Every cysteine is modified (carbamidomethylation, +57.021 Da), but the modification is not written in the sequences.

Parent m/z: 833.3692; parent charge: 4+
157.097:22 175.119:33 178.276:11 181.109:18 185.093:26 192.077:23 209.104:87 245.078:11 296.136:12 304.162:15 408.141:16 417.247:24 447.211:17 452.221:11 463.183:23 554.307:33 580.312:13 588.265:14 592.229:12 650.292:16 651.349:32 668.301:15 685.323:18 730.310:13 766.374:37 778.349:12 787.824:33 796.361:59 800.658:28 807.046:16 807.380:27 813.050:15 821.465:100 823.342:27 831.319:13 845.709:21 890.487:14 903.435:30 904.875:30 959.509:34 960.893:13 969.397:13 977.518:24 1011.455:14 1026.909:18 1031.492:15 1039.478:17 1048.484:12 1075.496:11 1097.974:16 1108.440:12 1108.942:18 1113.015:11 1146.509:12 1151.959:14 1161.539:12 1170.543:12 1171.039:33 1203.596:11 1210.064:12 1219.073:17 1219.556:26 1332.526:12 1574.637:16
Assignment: AHSEKDQPPFGDSDDSVEADKSS(ph)PGIHLER (95%)
Modifications: phosphorylation on S23
Formula: C136H209N40O56P
Order taken from the database: A1-H2, E4-D6, P9-D12, S13-D20, S22-S23, P24-I26
What each peak is:
y1	175.12
y2	304.16
y3	417.25
y4	554.31
y7	821.47
y9	1075.50
y10	1203.60
y18++	1011.46
y23+++	845.71
b2	209.10
b3	296.14
b6	668.30
b7	796.36
b8++	447.21
y8-H3PO4	890.49
y9-H3PO4	977.52
y20-H3PO4++	1048.48
y22-H3PO4++	1170.54
y23-H3PO4++	1219.07
b6-H2O	650.29
b7-H2O	778.35
a2	181.11
y22-H3PO4++ isotope	1171.04
y23-H3PO4++ isotope	1219.56

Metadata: Species in the dataset: Saccharomyces cerevisiae and Homo sapiens. Recorded for this sample: extract: phosphopeptides (Fe(III)-IMAC enrichment). Acquired on Orbitrap Fusion Lumos.